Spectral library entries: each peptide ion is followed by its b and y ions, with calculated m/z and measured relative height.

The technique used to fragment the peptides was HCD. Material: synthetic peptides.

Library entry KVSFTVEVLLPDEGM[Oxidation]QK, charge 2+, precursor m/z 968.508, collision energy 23
228.171 30 b2
275.171 20 y2
315.203 30 b3
462.271 50 b4
479.228 80 y4
563.319 60 b5
608.271 210 y5
662.387 160 b6
723.298 30 y6
791.430 130 b7
820.351 999 y7
890.498 310 b8
933.435 420 y8
1003.582 410 b9
1046.519 300 y9
1116.666 749 b10
1145.587 150 y10
1274.630 180 y11
1328.746 100 b12
1373.698 90 y12
1457.789 50 b13
1474.746 90 y13
1708.846 40 y15

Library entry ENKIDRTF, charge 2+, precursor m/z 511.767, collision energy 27
166.086 292 y1
244.093 97 b2
267.134 49 y2
390.224 317 y6(2+)
423.235 195 y3
429.227 292 b7(2+)
447.246 439 y7(2+)
485.272 73 b4
538.262 804 y4
651.346 999 y5
779.441 390 y6

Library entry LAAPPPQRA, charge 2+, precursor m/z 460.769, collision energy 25
185.128 180 b2
256.166 90 b3
284.664 80 y5(2+)
333.190 999 y6(2+)
353.218 10 b4
368.709 180 y7(2+)
471.267 40 y4
568.320 230 y5
665.373 330 y6
736.410 80 y7
807.447 30 y8

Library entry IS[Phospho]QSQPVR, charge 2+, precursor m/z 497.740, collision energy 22
175.119 210 y1
281.090 210 b2
357.698 90 y6(2+)
371.240 999 y3
409.148 30 b3
496.180 30 b4
499.299 200 y4
586.331 430 y5
624.239 130 b5
714.389 320 y6
820.360 30 b7
881.388 320 y7

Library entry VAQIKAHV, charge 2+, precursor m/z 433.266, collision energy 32
118.086 230 y1
171.113 519 b2
255.145 629 y2
284.184 20 y5(2+)
299.171 320 b3
326.182 460 y3
348.214 160 y6(2+)
374.727 40 b7(2+)
383.732 999 y7(2+)
412.255 30 b4
454.277 589 y4
567.361 859 y5
611.388 50 b6
695.420 370 y6
748.446 80 b7
766.457 490 y7

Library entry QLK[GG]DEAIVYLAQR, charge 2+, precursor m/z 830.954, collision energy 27
175.119 150 y1
242.150 90 b2
303.178 130 y2
374.215 410 y3
375.219 50 y6(2+)
484.288 260 b3
487.299 440 y4
650.362 909 y5
710.383 460 y11(2+)
749.430 999 y6
766.925 70 y12(2+)
862.515 539 y7
912.479 80 b7
933.552 559 y8
1011.547 70 b8
1062.594 360 y9
1174.610 80 b9
1177.621 849 y10
1419.759 290 y11

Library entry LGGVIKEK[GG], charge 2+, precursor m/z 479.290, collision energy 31
171.113 330 b2
228.134 380 b3
261.156 130 y1
316.192 10 y4(2+)
327.203 270 b4
365.727 120 y5(2+)
390.198 170 y2
394.237 60 y6(2+)
440.287 30 b5
518.293 589 y3
631.377 869 y4
697.424 30 b7
730.446 310 y5
787.467 629 y6
844.489 999 y7

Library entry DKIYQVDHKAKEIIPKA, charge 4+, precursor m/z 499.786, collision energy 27
214.647 31 y4(2+)
218.150 92 y2
244.129 307 b2
315.203 938 y3
324.671 123 b5(2+)
357.213 230 b3
378.905 569 y10(3+)
417.247 46 y11(3+)
428.287 200 y4
442.910 169 b11(3+)
485.925 215 b12(3+)
492.956 77 y13(3+)
520.277 123 b4
523.619 215 b13(3+)
541.371 123 y5
547.310 707 y14(3+)
561.314 569 b14(3+)
567.853 307 y10(2+)
585.005 999 y15(3+)
593.665 230 b15(3+)
599.814 46 b10(2+)
625.367 415 y11(2+)
636.363 123 b16(3+)
648.335 138 b5
663.862 261 b11(2+)
670.413 61 y6
674.901 307 y12(2+)
728.383 77 b12(2+)
738.930 123 y13(2+)
747.404 46 b6
784.925 108 b13(2+)
820.462 92 y14(2+)
841.467 138 b14(2+)
862.430 184 b7